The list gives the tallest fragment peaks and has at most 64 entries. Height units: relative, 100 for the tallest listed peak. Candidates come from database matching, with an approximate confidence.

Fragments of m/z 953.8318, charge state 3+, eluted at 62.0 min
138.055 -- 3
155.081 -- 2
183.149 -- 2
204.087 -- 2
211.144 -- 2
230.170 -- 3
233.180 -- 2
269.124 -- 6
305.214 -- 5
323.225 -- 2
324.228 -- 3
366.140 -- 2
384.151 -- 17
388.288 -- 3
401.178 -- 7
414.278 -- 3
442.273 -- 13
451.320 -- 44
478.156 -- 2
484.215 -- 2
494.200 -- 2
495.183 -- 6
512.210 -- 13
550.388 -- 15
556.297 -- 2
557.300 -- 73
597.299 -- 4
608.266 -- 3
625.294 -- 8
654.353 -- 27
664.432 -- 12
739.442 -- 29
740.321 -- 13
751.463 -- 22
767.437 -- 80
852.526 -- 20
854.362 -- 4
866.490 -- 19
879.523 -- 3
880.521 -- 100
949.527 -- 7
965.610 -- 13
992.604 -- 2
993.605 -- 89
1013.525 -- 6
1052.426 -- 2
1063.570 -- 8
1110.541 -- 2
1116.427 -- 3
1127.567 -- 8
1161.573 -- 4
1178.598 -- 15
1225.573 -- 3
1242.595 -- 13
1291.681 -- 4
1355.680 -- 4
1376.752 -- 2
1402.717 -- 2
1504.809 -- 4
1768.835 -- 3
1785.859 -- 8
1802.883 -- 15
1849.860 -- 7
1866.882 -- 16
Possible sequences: {"(tmtpro)-HDPLLIPGNDQIDNM(ox)DSNVK(tmtpro)": 0.99}
Chemical formula: C110[13C]14H201N29[15N]4O41S
Theoretical neutral mass: 2858.4730 Da
Mass error: +0.2 ppm
Matched intensity: 89%
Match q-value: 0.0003
From protein: Calcium-activated potassium channel subunit alpha-1 (Kcnma1, Q62976)
Position in protein: 735-754
Measured neutral mass: 2858.474 Da
Order taken from the database: P7-D10
Fragment matches: {"155.081": "int(PG)", "183.149": "int(PL-CO)", "211.144": "int(PL)", "269.124": "int(PGN)", "305.214": "whole tag", "324.228": "int(PLL)", "384.151": "int(PGND)", "414.278": "a1", "442.273": "b1", "451.320": "y1", "512.210": "int(PGNDQ)", "550.388": "y2", "557.300": "b2", "625.294": "int(PGNDQI)", "654.353": "b3", "664.432": "y3", "739.442": "a4", "751.463": "y4", "767.437": "b4", "852.526": "a5", "866.490": "y5", "880.521": "b5", "949.527": "y6-CH4SO", "965.610": "a6", "993.605": "b6", "1013.525": "y6", "1063.570": "y7-CH4SO", "1110.541": "y7-NH3", "1127.567": "y7", "1178.598": "y8-CH4SO", "1225.573": "y8-NH3", "1242.595": "y8", "1291.681": "y9-CH4SO", "1355.680": "y9", "1376.752": "b10", "1504.809": "b11", "1802.883": "y14-CH4SO", "1849.860": "y14-NH3", "1866.882": "y14"}

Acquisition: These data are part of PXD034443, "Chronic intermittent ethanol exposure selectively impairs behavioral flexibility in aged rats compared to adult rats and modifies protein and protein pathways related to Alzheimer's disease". Sample origin: Rattus norvegicus. The sample: material: hippocampus; time: aged (70 weeks old at start); tmt mix: ethanol gavage and water gavage rats; fraction: 18. Enzyme used for proteolysis: trypsin. Measured on Q Exactive HF.